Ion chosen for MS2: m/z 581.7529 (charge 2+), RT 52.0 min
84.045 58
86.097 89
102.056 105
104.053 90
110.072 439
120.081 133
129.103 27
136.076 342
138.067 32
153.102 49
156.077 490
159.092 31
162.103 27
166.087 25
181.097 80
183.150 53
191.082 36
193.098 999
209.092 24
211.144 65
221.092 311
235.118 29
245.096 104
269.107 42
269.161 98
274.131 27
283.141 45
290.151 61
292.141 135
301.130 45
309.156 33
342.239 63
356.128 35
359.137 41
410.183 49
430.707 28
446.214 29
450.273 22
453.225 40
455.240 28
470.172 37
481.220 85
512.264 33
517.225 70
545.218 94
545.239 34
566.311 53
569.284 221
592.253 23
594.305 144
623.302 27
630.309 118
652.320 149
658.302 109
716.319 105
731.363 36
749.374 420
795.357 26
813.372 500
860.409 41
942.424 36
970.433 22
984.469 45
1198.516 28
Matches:
  GYEPM[Oxidation]GGWLH, 99%
Molecular formula: C53H71N13O15S
Precursor error: -0.1 ppm
Annotation: {"84.045": "immonium E-H2O", "86.097": "immonium L/I", "102.056": "immonium E", "104.053": "immonium M", "110.072": "immonium H", "136.076": "immonium Y", "138.067": "y(1)-H2O", "156.077": "y(1)", "159.092": "immonium W", "193.098": "a(2)", "221.092": "b(2)", "245.096": "int PM[Oxidation]", "269.161": "y(2)", "301.130": "int GGW", "359.137": "int PM[Oxidation]GG", "455.240": "y(3)", "512.264": "y(4)", "545.218": "int PM[Oxidation]GGW", "569.284": "y(5)", "652.320": "y(6)-CH4SO", "658.302": "int PM[Oxidation]GGWL", "716.319": "y(6)", "749.374": "y(7)-CH4SO", "813.372": "y(7)"}

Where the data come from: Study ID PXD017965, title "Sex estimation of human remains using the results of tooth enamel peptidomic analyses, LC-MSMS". The biological source of the sample is Homo sapiens. Sample conditions: material: tooth enamel (archaeological remains). These peptides were analyzed without prior protease digestion. Spectrometer: Q Exactive.